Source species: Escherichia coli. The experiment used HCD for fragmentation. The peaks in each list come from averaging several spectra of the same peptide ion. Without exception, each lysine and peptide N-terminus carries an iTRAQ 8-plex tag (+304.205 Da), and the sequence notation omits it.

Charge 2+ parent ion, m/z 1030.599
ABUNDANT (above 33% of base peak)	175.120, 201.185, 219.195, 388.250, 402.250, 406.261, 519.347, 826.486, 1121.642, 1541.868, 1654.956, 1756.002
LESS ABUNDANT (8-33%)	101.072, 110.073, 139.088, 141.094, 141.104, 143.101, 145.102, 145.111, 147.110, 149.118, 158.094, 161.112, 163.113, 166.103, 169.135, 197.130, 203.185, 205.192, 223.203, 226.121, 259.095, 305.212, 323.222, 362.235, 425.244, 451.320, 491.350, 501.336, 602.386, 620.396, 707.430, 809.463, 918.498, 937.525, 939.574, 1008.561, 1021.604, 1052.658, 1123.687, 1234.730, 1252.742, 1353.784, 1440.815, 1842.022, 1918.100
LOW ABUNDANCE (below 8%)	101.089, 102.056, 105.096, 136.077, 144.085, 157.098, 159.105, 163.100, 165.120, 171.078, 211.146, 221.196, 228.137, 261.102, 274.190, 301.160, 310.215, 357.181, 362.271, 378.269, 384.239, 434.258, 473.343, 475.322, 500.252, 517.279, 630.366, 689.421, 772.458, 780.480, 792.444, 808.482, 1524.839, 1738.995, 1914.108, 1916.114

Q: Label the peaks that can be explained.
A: {"101.072": "imm(Q)", "102.056": "imm(E)", "158.094": "y1-NH3+", "169.135": "internal PV-CO", "175.120": "y1+", "197.130": "internal PV", "211.146": "internal LP", "228.137": "internal QV", "274.190": "y2+", "305.212": "whole tag", "310.215": "internal LPV", "357.181": "internal LDQ", "378.269": "a1+", "384.239": "y3-H2O+", "402.250": "y3+", "406.261": "b1+", "425.244": "internal PVLD", "491.350": "a2+", "500.252": "y4-NH3+", "501.336": "b2-H2O+", "517.279": "y4+", "519.347": "b2+", "602.386": "b3-H2O+", "620.396": "b3+", "630.366": "y5+", "689.421": "b4-H2O+", "707.430": "b4+", "780.480": "a5+", "808.482": "b5+", "809.463": "y7-NH3+", "826.486": "y7+", "937.525": "b6+", "939.574": "y8+", "1008.561": "b7+", "1021.604": "prec-H2O++", "1052.658": "y9+", "1121.642": "b8+", "1123.687": "y10+", "1234.730": "b9+", "1252.742": "y11+", "1353.784": "y12+", "1440.815": "y13+", "1524.839": "y14-NH3+", "1541.868": "y14+", "1654.956": "y15+"}

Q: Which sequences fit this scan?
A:
1. TITSTEALLPVLDQVR [0.99]